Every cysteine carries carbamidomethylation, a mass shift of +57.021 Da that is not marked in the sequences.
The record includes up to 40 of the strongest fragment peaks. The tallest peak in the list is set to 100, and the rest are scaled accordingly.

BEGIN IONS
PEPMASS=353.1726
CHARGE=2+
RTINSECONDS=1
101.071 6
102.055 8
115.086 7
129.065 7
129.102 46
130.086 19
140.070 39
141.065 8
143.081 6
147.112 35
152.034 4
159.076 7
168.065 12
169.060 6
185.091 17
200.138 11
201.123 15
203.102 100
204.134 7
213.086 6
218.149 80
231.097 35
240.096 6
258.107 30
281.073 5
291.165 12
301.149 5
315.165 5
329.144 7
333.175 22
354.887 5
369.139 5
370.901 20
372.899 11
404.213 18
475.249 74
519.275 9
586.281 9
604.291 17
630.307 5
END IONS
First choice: TEAADAK
Probability: 0.99
Not ruled out: none in contention
Mods: none
Chemical formula: C28H48N8O13
Monoisotopic mass: 704.3341 Da
Intensity explained: 73%
Bonds covered: 6 of 6
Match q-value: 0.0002
Ion assignments:
203.102  a2+
218.149  y2+
475.249  y5+
129.102  y1-H2O+
231.097  b2+
147.112  y1+
258.107  int(AAD)
333.175  y3+
130.086  y1-NH3+
404.213  y4+
604.291  y6+
201.123  y2-NH3+
200.138  y2-H2O+
586.281  y6-H2O+
102.055  immonium E
115.086  int(AA-CO)
329.144  int(AADA)
143.081  int(AA)
213.086  b2-H2O+
315.165  y3-H2O+

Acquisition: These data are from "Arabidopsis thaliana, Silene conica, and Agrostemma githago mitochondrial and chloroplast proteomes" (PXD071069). Digest: trypsin. Spectra were acquired by HCD fragmentation; the instrument was Q Exactive HF.